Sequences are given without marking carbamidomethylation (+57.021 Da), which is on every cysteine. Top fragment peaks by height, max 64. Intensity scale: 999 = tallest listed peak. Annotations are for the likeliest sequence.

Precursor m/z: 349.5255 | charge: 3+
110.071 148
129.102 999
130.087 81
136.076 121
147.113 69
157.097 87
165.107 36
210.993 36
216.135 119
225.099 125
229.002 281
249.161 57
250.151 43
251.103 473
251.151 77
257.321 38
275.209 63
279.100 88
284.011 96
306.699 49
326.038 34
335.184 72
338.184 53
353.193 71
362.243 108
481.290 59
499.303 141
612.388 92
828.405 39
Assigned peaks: {"y1 +K": 147.113, "y2 +K": 275.209, "y3 +S": 362.243, "y4 +H": 499.303, "y4^2": 250.151, "y5 +I": 612.388, "y5^2": 306.699, "b2 +GV": 157.097, "y1-NH3": 130.087, "y4-H2O": 481.290, "a2": 129.102, "internal-SK": 216.135, "internal-HS": 225.099, "internal-DY-CO": 251.103, "internal-IH": 251.151, "internal-DY": 279.100, "internal-HSK-H2O": 335.184, "internal-IHS": 338.184, "internal-HSK": 353.193, "imm. H": 110.071, "imm. Y": 136.076}
Top candidate: GVDYIHSKK
Probability correct: 99%
Alternatives: -
Modifications: none | Elemental formula: C47H75N13O14 | Theoretical neutral mass: 1045.5556 Da | Intensity explained: 84% | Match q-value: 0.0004 | From protein: Interferon-induced, double-stranded RNA-activated protein kinase (EIF2AK2, P19525) | Residues: 401-409 | Organism: Homo sapiens

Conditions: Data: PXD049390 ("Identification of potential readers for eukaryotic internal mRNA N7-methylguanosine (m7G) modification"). Biological source: Homo sapiens. Sample conditions: strain: HepG2; material: cell lysate; extract: biotinylated RNA probe streptavidin pull-down; fraction: gel band 04. Digestion: trypsin. MS used: Orbitrap Fusion Lumos.